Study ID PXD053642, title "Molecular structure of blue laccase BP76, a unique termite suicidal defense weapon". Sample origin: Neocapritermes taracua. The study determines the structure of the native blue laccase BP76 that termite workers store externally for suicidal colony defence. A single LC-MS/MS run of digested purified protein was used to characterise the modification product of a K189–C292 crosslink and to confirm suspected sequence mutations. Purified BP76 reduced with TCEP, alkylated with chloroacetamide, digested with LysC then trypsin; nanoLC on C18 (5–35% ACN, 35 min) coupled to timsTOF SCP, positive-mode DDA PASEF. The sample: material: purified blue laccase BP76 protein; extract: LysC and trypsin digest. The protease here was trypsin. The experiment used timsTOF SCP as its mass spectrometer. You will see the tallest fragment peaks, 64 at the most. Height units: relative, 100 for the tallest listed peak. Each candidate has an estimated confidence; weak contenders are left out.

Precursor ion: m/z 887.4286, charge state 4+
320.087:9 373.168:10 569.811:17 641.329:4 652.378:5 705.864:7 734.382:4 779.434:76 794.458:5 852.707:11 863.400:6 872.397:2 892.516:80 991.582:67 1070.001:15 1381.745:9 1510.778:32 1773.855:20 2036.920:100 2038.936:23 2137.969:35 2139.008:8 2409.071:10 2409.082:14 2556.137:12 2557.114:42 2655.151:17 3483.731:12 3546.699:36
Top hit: VPLGANVQIVM[Oxidation]GDVTPASDLHHPFHLHGYDFF
Chance of being right: 0.60
Other candidates: something else [0.40]
Neutral mass: 3545.685 Da
Fragment ions:
mz,ion
2036.920,y(17)
2137.969,y(18)
2409.082,y(21)
852.707,y(22)(3+)
779.434,b(8)
892.516,b(9)
991.582,b(10)
1510.778,b(15)
1773.855,p(2+)
3546.699,p
320.087,int. M[Oxidation]GD
373.168,int. GDVT